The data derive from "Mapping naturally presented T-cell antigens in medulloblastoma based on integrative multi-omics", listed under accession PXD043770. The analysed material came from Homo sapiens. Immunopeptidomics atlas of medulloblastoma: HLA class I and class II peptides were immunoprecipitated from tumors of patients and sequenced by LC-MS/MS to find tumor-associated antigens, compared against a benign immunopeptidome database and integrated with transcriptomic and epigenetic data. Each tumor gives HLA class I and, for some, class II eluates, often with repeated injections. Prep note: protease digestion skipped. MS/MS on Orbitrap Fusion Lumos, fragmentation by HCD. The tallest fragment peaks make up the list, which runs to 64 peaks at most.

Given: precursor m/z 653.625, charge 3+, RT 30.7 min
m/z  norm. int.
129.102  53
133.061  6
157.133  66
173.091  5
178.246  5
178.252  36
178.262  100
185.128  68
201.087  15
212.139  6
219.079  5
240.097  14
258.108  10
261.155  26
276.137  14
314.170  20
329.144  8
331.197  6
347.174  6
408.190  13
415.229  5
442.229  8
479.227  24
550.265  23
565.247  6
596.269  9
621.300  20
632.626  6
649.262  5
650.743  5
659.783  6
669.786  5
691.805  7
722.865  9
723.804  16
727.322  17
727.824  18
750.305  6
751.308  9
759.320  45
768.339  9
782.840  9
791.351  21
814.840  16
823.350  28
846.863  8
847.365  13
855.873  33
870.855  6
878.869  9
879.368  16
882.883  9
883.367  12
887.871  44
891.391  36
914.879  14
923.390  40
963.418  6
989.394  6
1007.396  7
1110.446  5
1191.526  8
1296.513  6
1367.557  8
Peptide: EQAERYDDM(ox)AAAMKNVT (0.85)
Mods: oxidation on M9 | Elemental formula: C79H127N23O31S2 | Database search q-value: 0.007 | Protein match: 14-3-3 protein gamma (YWHAG, P61981) | Residues: 15-31 | Order not fixed by the main ion series: E1-Q2, E4-D8, M9-A11, M13-N15, V16-T17
Labelled peaks: 240.097 (b2-18), 258.108 (b2), 329.144 (b3), 596.269 (b5-18), 870.855 (b15^2), 989.394 (b8-18), 1007.396 (b8), 1296.513 (b11), 1367.557 (b12)